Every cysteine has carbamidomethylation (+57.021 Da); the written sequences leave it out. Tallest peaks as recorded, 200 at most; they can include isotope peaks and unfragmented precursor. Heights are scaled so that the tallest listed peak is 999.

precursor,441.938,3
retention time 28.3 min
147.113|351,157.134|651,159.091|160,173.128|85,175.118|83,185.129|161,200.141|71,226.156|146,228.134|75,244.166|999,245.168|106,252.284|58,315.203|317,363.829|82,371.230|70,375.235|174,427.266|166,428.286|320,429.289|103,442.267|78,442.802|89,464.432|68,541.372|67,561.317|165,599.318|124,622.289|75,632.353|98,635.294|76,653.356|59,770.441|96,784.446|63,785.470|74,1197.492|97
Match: AIKNINEIIAPK, probability 0.99
Mods: none | Bonds covered: 7 of 11 | Observed mass: 1322.792 Da | Stretches of unproven order: A1-I2, K3-N4, I5-E7
Annotation: 147.11: y1, 244.17: y2, 315.20: y3, 428.29: y4, 541.37: y5, 185.13: b2, 427.27: b4, 226.16: y2-H2O, 157.13: a2, 200.14: NI-CO internal, 228.13: NI internal, 245.17: y2 isotope, 429.29: y4 isotope

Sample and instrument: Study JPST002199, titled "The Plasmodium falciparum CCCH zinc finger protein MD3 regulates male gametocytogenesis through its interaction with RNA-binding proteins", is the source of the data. The sample: organism: Plasmodium falciparum. The digest was prepared with trypsin. Fragmented by HCD.